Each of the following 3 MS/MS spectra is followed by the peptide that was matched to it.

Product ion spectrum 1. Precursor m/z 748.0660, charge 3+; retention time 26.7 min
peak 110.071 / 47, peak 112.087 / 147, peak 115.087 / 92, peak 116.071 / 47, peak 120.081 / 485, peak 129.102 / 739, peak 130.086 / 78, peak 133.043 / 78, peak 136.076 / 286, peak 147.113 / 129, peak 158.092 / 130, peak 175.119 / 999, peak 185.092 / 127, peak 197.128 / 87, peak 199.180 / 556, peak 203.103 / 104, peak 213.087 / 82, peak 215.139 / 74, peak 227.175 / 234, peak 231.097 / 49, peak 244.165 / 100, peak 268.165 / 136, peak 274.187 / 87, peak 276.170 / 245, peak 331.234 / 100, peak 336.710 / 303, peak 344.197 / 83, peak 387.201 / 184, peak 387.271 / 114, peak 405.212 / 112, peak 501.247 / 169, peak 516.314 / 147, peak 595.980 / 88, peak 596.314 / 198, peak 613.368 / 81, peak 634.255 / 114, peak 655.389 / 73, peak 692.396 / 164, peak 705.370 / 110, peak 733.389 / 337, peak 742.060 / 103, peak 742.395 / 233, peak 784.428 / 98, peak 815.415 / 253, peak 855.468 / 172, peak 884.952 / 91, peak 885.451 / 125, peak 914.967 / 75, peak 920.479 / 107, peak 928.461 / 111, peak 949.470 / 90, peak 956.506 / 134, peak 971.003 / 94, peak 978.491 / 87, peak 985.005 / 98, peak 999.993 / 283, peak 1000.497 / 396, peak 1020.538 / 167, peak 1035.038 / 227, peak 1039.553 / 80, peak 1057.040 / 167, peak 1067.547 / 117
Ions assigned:
175.119  y(1) +R
274.187  y(2) +V
387.271  y(3) +I
516.314  y(4) +E
336.710  y(5)^2 +R
705.370  y(12)^2
815.415  y(14)^2 +GY
227.175  b(2) +IL
613.368  b(5) +TER
920.479  b(8) +GYS
1067.547  b(9) +F
928.461  b(16)^2
985.005  b(17)^2 +I
158.092  y(1)-NH3
655.389  y(5)-NH3
784.428  y(6)-NH3
855.468  y(7)-NH3
956.506  y(8)-NH3
884.952  y(15)-NH3^2
949.470  y(16)-NH3^2
999.993  y(17)-NH3^2
199.180  a(2)
1039.553  a(9)
742.060  precursor-H2O^3
742.395  precursor-NH3^3
185.092  TT-H2O internal
197.128  LT-H2O internal
203.103  TT internal
213.087  TE-H2O internal
215.139  LT internal
231.097  TE internal
387.201  TER internal
112.087  imm. R-NH3
120.081  imm. F
136.076  imm. Y
885.451  y(15)-NH3^2+i
1000.497  y(17)-NH3^2+i
Match: ILTERGYSFTTTAEREIVR (very high, 99%)
Elemental formula: C98H160N28O32
Bonds covered: 10 of 18
Stretches of unproven order: T3-R5, G6-Y7, T10-E14

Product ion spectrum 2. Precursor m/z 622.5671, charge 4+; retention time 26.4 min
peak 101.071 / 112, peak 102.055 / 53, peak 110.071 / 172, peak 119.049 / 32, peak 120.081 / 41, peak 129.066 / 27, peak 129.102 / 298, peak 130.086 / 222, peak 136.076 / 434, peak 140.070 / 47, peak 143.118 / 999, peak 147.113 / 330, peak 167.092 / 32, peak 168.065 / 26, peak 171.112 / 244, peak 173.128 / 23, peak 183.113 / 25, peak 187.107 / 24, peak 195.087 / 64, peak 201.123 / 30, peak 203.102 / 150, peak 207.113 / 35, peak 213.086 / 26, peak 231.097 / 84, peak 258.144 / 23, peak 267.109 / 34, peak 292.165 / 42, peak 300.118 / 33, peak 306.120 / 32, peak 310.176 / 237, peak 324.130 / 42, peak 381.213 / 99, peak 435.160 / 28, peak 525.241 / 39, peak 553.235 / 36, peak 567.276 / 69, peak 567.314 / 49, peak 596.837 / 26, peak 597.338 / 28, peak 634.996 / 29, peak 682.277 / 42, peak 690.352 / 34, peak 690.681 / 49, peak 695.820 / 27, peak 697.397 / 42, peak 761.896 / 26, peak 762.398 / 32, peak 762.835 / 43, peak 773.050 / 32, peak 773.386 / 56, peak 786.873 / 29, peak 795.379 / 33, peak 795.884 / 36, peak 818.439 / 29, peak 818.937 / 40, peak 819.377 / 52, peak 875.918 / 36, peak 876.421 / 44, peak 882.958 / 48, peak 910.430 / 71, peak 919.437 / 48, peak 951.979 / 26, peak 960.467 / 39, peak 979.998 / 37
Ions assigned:
147.113  y(1) +K
310.176  y(2) +Y
381.213  y(3) +A
567.314  y(5) +SV
596.837  y(10)^2
761.896  y(13)^2 +SNE
818.439  y(14)^2 +L
882.958  y(15)^2 +E
979.998  y(17)^2 +GH
773.050  y(20)^3 +TEQ
171.112  b(2) +AV
129.102  y(1)-H2O
130.086  y(1)-NH3
292.165  y(2)-H2O
143.118  a(2)
167.092  GH-CO internal
173.128  VT-CO internal
183.113  VT-H2O internal
187.107  SV internal
195.087  GH internal
201.123  VT internal
203.102  TE-CO internal
213.086  TE-H2O internal
231.097  TE internal
258.144  SVA internal
267.109  HE internal
306.120  GHE-H2O internal
324.130  GHE internal
101.071  imm. Q
102.055  imm. E
110.071  imm. H
136.076  imm. Y
597.338  y(10)^2+i
762.398  y(13)^2+i
773.386  y(20)^3+i
818.937  y(14)^2+i
Match: AVTEQGHELSNEERNLLSVAYK (high, 90%)
Elemental formula: C106H171N31O38
Bonds covered: 10 of 21
From protein: Tyrosine 3-monooxygenase/tryptophan 5-monooxygenase activation protein beta (YWHAB, A0A9L0RLM0)
Species: Equus caballus
Stretches of unproven order: A1-V2, T3-Q5, G6-H7, S10-E12, E13-L17, S18-V19

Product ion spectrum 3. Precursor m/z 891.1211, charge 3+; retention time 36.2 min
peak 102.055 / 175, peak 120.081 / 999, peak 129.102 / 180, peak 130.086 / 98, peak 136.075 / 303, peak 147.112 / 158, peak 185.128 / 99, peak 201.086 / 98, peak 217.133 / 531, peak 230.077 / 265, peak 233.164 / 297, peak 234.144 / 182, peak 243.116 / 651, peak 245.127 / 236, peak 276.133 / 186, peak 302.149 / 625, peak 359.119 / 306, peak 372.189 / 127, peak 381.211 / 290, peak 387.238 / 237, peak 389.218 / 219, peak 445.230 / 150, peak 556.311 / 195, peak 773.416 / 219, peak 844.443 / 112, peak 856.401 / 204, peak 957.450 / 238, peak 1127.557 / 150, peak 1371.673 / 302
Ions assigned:
147.112  y(1) +K
234.144  y(2) +S
381.211  y(3) +F
856.401  y(8)
957.450  y(9) +T
1127.557  y(11) +GI
1371.673  y(13) +PF
276.133  b(2) +QF
389.218  b(3) +L
773.416  b(7)
129.102  y(1)-H2O
130.086  y(1)-NH3
372.189  b(3)-NH3
556.311  b(5)-NH3
185.128  LA internal
201.086  AE internal
217.133  PF-CO internal
245.127  PF internal
302.149  PFG internal
102.055  imm. E
120.081  imm. F
Match: QFLLAAEAIDDIPFGITSSSDVFSK (high, 90%)
Elemental formula: C122H187N27O40
Bonds covered: 10 of 24
From protein: Protein disulfide-isomerase (P4HB, A0A9L0RNA6)
Species: Equus caballus
Stretches of unproven order: Q1-F2, L4-E7, A8-I12, P13-F14, G15-I16, S18-V22

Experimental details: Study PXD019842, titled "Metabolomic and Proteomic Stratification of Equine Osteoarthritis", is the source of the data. Organism: Equus caballus. Protease used: trypsin. Instrument | Q Exactive.